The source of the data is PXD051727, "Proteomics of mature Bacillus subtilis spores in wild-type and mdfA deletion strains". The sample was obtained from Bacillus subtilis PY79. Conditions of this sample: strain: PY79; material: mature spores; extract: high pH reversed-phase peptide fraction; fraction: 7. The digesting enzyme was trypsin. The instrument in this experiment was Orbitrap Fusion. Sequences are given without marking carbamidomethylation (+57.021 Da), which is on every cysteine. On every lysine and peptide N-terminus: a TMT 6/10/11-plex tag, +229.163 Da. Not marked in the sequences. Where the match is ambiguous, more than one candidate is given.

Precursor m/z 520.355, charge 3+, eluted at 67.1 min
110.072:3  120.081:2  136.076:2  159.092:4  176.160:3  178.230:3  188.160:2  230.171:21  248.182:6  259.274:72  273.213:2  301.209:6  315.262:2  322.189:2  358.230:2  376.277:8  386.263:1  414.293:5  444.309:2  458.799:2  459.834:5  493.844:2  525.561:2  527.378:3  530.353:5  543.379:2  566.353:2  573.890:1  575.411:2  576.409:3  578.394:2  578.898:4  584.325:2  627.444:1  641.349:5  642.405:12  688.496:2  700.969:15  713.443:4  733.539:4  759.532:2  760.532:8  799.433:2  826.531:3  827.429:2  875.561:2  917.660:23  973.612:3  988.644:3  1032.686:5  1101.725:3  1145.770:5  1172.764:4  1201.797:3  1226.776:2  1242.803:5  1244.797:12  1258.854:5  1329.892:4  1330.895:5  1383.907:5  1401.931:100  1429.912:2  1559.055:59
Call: ALLDAIKK (99%)
Elemental formula: C64[13C]12H134N13[15N]3O17; Explained intensity: 33%; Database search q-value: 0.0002; Protein: Phosphoribosylformylglycinamidine synthase subunit PurL (purL, P12042); Residues: 621-628; Organism: Bacillus subtilis
Fragment matches: whole tag at 230.171 | a1+ at 273.213 | b1+ at 301.209 | y1+ at 376.277 | b2+ at 414.293 | b3+ at 527.378 | b4+ at 642.405 | b5+ at 713.443 | y2+ at 733.539 | b6+ at 826.531 | y4+ at 917.660 | y5+ at 1032.686 | y6+ at 1145.770 | y7+ at 1258.854 | parent+ at 1559.055